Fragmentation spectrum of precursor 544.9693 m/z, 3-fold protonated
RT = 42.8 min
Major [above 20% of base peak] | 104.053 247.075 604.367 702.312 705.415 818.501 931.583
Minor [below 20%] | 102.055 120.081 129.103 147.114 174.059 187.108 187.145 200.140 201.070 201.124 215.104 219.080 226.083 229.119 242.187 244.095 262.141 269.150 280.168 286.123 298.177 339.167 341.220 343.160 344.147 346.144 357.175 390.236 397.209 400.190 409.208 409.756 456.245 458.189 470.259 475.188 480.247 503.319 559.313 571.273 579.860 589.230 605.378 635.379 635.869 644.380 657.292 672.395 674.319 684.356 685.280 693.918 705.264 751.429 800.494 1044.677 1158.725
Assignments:
ion	m/z
y1 +K	147.114
y2 +D	262.141
y3 +K	390.236
y4 +L	503.319
y5 +T	604.367
y6 +T	705.415
y7 +I	818.501
y7(2+)	409.756
y8 +I	931.583
y9 +L	1044.677
y10(2+) +N	579.860
y11(2+) +E	644.380
y12(2+) +V	693.918
y13(2+) +D	751.429
b2 +MD	247.075
b3 +V	346.144
b4 +E	475.188
b5 +N	589.230
b6 +L	702.312
y1-H2O	129.103
y3-NH3(2+)	187.108
y7-H2O	800.494
y11-H2O(2+)	635.379
y11-NH3(2+)	635.869
b6-NH3	685.280
a2	219.080
a6	674.319
internal VE-CO	201.124
internal DV	215.104
internal EN-H2O	226.083
internal VE	229.119
internal LK	242.187
internal EN	244.095
internal ENL-H2O	339.167
internal NLI	341.220
internal VEN	343.160
internal DVE	344.147
internal ENL	357.175
internal VENL	456.245
internal DVEN	458.189
internal ENLI	470.259
imm. E	102.055
imm. M	104.053
Candidate peptides:
* MDVENLIITTLKDK 99%
Mods: none | Mass error: +3.5 ppm | Matched intensity: 79% | Backbone bonds with an ion: 13 of 13 | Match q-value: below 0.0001 | Source protein: Arginine--tRNA ligase (argS, Q6LYG5) | Precursor neutral mass: 1631.886 Da

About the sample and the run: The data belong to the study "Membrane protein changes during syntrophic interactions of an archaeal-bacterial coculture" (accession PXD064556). Species in the dataset: Nitratidesulfovibrio vulgaris str. Hildenborough and Methanococcus maripaludis S2. Sample details: treatment: monoculture; material: whole cells; medium: CCMA medium, anaerobic, 37 °C; time: stationary phase. The proteins had been digested by trypsin. Peptides were fragmented with HCD and the spectra were recorded on Orbitrap Exploris 480.